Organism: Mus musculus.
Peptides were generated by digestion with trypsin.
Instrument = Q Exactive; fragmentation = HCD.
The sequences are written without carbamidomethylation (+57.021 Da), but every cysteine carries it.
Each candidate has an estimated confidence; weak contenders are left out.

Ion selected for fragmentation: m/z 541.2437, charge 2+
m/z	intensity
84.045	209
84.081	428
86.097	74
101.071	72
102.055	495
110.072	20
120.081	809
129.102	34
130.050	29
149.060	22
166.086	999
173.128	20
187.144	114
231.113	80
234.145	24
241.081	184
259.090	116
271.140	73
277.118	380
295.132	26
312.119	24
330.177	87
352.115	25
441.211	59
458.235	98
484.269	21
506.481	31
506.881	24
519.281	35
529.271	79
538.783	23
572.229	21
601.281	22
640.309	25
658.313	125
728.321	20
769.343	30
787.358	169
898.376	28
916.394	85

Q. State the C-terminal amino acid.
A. F, that is, phenylalanine.

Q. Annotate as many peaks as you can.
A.
immonium E-H2O: 84.045
immonium Q: 101.071
immonium E: 102.055
immonium F: 120.081
y_1: 166.086
internal EE-H2O: 241.081
internal EE: 259.090
y_2-H2O: 277.118
y_2: 295.132
b_2: 330.177
b_3-NH3: 441.211
b_3: 458.235
b_4: 529.271
b_5-H2O: 640.309
b_5: 658.313
b_6-H2O: 769.343
b_6: 787.358
b_7: 916.394

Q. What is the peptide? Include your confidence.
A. SK(+114.04)QAEEEF
Assignment confidence: 99%

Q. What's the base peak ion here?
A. Ion y_1 is the peak at m/z 166.086: the last residue (F), charge 1+.

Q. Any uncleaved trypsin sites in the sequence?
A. No, none.